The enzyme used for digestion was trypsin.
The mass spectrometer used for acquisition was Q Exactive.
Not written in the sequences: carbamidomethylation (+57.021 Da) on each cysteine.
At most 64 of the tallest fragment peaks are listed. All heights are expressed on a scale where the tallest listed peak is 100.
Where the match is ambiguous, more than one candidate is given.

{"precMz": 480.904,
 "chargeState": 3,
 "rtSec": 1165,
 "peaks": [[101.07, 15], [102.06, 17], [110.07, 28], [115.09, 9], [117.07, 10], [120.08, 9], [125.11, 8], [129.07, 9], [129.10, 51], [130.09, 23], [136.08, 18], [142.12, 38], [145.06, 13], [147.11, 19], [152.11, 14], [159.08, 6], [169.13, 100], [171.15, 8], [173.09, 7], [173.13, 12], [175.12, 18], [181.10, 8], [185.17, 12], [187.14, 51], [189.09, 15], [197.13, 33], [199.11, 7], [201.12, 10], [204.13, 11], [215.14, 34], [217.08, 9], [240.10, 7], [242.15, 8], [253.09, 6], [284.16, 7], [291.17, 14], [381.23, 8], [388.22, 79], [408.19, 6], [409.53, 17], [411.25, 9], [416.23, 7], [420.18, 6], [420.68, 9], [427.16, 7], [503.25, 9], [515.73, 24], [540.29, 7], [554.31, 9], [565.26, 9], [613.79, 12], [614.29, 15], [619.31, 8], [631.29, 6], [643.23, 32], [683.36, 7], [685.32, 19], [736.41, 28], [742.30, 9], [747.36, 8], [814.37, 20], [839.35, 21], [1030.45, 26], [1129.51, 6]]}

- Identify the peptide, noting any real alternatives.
  LTPVSESSHDPSGK
Probability: 0.99

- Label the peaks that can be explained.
  - 102.06: imm(E)
- 110.07: imm(H)
- 129.10: y_1-18
- 130.09: y_1-17
- 147.11: y_1
- 187.14: a_2
- 197.13: b_2-18
- 204.13: y_2
- 215.14: b_2
- 284.16: internal PVS
- 291.17: y_3
- 388.22: y_4
- 409.53: y_12^3+
- 427.16: internal SSHD
- 503.25: y_5
- 515.73: y_10^2+
- 565.26: y_11^2+
- 613.79: y_12^2+
- 614.29: y_12^2+ M+1
- 814.37: y_8
- 1030.45: y_10
- 1129.51: y_11